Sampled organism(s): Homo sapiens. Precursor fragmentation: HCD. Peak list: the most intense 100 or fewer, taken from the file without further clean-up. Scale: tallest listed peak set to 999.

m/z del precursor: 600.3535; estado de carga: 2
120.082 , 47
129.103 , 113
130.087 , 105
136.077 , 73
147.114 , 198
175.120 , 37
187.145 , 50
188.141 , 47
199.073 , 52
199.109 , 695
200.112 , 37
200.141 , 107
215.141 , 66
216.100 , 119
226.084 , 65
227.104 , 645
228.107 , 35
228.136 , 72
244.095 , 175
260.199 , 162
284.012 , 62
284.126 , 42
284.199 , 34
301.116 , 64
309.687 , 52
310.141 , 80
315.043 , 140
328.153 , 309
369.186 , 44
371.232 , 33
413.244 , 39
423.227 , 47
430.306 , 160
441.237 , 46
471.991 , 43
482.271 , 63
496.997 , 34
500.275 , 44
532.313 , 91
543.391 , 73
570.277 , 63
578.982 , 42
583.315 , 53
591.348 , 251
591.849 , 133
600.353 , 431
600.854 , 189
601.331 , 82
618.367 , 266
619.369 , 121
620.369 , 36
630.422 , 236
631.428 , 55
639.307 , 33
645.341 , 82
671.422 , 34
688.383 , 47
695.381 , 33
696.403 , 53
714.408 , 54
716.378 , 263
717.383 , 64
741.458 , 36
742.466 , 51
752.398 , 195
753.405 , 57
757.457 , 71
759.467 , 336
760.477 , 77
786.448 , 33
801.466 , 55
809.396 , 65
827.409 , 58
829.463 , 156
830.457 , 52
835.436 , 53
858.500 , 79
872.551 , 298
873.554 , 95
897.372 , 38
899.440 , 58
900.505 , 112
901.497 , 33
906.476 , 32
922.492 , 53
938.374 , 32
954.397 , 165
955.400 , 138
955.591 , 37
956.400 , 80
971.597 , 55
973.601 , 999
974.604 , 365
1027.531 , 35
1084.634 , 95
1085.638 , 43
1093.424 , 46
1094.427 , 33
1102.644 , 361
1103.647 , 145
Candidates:
* PETLESLGLIK, probability 99%
PTMs: none
Elemental formula: C54H94N12O18
Error: +9.6 ppm
Protein: THO complex subunit 2 (THOC2, Q8NI27)
Species: Homo sapiens
Neutral mass: 1198.692 Da
Peak annotations: y1-H2O 129.103 | y1-NH3 130.087 | y1 147.114 | int TL-CO 187.145 | a2 199.109 | a2 M+1 200.112 | int TL 215.141 | b2 227.104 | b2 M+1 228.107 | y2 260.199 | int LGL 284.199 | b3-H2O 310.141 | b3 328.153 | y7-H2O 2+ 371.232 | a4 413.244 | b4-H2O 423.227 | y4 430.306 | b4 441.237 | y5 543.391 | b5 570.277 | parent-H2O 2+ 591.348 | parent-H2O 2+ M+1 591.849 | parent 2+ 600.353 | parent 2+ M+1 600.854 | y6 630.422 | y6 M+1 631.428 | b6-H2O 639.307 | y7-H2O 741.458 | y7 759.467 | y7 M+1 760.477 | y8 872.551 | y8 M+1 873.554 | b9-H2O 922.492 | y9-H2O 955.591 | y9 973.601 | y9 M+1 974.604 | y10-H2O 1084.634 | y10-H2O M+1 1085.638 | y10 1102.644 | y10 M+1 1103.647